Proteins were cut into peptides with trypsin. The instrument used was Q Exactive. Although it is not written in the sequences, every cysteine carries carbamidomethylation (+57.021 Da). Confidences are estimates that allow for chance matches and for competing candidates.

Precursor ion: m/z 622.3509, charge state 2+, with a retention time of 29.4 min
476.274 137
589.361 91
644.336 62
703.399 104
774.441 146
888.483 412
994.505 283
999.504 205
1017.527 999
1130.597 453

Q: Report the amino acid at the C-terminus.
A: It is lysine (K).

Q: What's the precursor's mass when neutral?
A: The expression (m/z − 1.00728) × 2 evaluates to 1242.687 Da.

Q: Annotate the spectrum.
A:
y4: 476.27
y5 +L: 589.36
y6 +N: 703.40
y7 +A: 774.44
y8 +N: 888.48
y9 +E: 1017.53

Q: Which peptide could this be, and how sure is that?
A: {"ILENANLTVEK": "99%"}

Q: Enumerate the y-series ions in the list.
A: y4, y5, y6, y7, y8 and y9.